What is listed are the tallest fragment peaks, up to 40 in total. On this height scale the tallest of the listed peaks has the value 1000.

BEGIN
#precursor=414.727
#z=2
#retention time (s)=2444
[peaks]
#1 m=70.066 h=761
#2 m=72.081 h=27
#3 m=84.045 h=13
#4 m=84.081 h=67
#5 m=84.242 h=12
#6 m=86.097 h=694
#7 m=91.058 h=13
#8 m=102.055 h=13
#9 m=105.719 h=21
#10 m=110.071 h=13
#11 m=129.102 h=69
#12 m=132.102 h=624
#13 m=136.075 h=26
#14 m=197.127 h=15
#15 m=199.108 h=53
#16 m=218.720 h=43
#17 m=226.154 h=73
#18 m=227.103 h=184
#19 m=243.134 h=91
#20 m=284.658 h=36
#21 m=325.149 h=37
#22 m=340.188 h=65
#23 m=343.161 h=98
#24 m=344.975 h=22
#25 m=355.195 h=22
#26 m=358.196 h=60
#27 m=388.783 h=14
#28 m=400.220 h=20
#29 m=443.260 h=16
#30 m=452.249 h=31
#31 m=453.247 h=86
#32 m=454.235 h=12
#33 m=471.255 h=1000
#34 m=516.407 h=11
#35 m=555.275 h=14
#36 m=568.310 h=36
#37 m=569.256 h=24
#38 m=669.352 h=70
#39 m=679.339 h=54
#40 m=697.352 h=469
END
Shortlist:
1. KPSSAPEL (99%)
Calculated mass: 827.4389 Da
Matched intensity: 91%
From protein: Coatomer subunit epsilon (COPE, O14579)
Residues: 74-81
Species: Homo sapiens
Residues whose order the peaks leave open: K1-P2
Peak identities: 70.066 immonium P; 84.045 immonium E-H2O; 84.081 immonium K-NH3; 86.097 immonium L/I; 102.055 immonium E; 132.102 y1; 199.108 internal PE-CO; 226.154 b2; 227.103 internal PE; 243.134 y2-H2O; 284.658 b6^2+; 340.188 y3-H2O; 343.161 internal PSSA; 358.196 y3; 400.220 b4; 443.260 a5; 453.247 b5-H2O; 454.235 b5-NH3; 471.255 b5; 568.310 b6; 569.256 internal PSSAPE; 679.339 b7-H2O; 697.352 b7

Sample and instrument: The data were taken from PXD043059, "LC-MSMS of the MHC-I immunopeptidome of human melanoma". organism=Homo sapiens. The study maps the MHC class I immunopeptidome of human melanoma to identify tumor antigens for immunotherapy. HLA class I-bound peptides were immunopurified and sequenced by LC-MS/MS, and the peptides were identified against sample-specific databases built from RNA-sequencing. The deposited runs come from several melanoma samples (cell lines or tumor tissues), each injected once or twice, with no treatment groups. Recorded for this sample: extract: MHC class I immunoprecipitated peptides. The peptides went into the measurement without being digested by a protease. The instrument in this experiment was orbitrap.